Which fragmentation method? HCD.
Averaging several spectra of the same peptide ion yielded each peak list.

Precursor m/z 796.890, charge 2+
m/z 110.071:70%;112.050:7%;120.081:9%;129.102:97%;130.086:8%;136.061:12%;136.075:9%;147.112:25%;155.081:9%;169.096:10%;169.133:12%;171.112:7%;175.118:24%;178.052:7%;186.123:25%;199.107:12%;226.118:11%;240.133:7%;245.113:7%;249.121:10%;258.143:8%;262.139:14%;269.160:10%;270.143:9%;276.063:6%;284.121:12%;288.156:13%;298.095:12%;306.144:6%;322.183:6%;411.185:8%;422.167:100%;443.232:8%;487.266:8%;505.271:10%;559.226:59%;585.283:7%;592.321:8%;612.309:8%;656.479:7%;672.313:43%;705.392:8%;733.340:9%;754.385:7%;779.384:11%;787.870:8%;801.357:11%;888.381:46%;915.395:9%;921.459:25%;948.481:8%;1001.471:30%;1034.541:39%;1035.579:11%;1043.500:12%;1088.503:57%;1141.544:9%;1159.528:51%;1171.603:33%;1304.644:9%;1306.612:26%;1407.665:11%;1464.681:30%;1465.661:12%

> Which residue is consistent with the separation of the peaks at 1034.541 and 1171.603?
The match is histidine (H): gap 137.062, residue mass 137.059.

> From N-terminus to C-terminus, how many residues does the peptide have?
A total of 14 residues.

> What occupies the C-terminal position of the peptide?
Residue: lysine (K).

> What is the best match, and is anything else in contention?
KGTFASLSELHC[+57.0215]DK
Conf.: 99%

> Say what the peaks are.
110.071 -> immonium H | 120.081 -> immonium F | 129.102 -> y1-H2O | 130.086 -> y1-NH3 | 147.112 -> y1 | 169.096 -> b2-NH3 | 186.123 -> b2 | 245.113 -> y2-NH3 | 249.121 -> internal TF | 262.139 -> y2 | 269.160 -> b3-H2O | 270.143 -> b3-NH3 | 276.063 -> internal C[+57.0215]D | 288.156 -> internal SLS | 298.095 -> internal HC[+57.0215] | 306.144 -> internal GTF | 411.185 -> internal LHC[+57.0215] | 422.167 -> y3 | 487.266 -> b5-H2O | 505.271 -> b5 | 559.226 -> y4 | 672.313 -> y5 | 705.392 -> b7 | 787.870 -> parent-H2O^2 | 801.357 -> y6 | 888.381 -> y7 | 921.459 -> b9 | 1001.471 -> y8 | 1034.541 -> b10 | 1088.503 -> y9 | 1141.544 -> y10-H2O | 1159.528 -> y10 | 1171.603 -> b11 | 1306.612 -> y11 | 1407.665 -> y12 | 1464.681 -> y13 | 1465.661 -> y13 iso1

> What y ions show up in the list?
y1, y2, y3, y4, y5, y6, y7, y8, y9, y10, y11, y12 and y13.